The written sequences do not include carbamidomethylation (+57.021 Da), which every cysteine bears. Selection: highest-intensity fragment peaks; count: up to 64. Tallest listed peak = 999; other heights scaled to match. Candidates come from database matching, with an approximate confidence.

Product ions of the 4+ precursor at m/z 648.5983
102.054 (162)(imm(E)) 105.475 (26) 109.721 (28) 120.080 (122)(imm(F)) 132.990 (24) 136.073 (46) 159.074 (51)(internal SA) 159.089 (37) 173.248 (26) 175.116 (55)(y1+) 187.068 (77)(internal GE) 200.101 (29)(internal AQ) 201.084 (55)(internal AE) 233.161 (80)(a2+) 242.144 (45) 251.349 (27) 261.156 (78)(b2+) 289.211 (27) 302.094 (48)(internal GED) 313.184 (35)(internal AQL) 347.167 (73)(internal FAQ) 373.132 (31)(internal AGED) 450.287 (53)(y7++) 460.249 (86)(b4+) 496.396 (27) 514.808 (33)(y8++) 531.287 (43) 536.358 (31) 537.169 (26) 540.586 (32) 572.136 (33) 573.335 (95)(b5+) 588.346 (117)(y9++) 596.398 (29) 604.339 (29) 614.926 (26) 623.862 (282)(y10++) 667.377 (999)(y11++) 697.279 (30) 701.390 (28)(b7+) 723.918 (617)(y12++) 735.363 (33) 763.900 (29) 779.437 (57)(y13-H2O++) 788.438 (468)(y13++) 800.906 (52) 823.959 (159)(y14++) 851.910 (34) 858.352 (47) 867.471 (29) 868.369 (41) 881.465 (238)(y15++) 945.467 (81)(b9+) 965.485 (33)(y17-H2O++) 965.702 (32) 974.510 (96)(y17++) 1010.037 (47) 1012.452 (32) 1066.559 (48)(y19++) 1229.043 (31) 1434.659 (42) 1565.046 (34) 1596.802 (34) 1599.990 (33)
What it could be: {"LFAQLAGEDAEISAFELQTILRR": 0.99}
Molecular formula: C116H187N31O36 | Calculated monoisotopic mass: 2590.3755 Da | Mass error: -4.4 ppm | Bonds covered: 15 of 22 | Observed mass: 2590.364 Da

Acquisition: Species sampled: Homo sapiens. The proteins were cleaved with trypsin. Fragmented using HCD.